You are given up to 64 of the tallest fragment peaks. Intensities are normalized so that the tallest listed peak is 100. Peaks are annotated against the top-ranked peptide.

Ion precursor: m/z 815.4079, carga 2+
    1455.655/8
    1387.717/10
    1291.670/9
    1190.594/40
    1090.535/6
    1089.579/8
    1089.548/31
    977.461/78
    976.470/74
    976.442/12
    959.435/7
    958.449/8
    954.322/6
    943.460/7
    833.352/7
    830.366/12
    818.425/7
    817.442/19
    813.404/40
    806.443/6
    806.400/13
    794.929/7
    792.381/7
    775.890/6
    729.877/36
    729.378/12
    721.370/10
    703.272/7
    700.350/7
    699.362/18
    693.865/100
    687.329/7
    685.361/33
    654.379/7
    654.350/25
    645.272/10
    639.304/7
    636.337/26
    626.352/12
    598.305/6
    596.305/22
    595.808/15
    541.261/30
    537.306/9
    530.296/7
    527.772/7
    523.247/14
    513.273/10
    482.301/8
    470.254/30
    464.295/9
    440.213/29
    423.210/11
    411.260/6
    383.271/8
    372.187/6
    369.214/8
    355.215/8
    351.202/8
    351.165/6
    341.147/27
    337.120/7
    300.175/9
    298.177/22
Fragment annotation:
- 470.254: y3+
- 598.305: y4+
- 699.362: y5+
- 813.404: y6+
- 976.470: y7+
- 1089.548: y8+
- 1190.594: y9+
- 595.808: y9++
- 693.865: y11++
- 729.378: y12++
- 341.147: b4+
- 440.213: b5+
- 541.261: b6+
- 654.350: b7+
- 958.449: y7-H2O+
- 959.435: y7-NH3+
- 685.361: y11-NH3++
- 523.247: b6-H2O+
- 636.337: b7-H2O+
- 626.352: a7+
- 806.400: parent-H2O++
- 298.177: int(PVT)
- 369.214: int(APVT)
- 411.260: int(PVTI)
- 596.305: y9++ 13C
Ranked matches:
1. GDAPVTIYNTQHWK, 99%
Modified residues: none; Molecular formula: C74H108N20O22; Precursor neutral mass: 1628.801 Da; Peptide ends: one end was not made by the enzyme; Order taken from the database: G1-D2, H12-K14

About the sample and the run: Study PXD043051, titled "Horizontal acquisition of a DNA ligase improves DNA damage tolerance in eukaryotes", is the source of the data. The sample was obtained from Adineta vaga. The enzyme used for digestion was trypsin. Recorded on timsTOF Pro.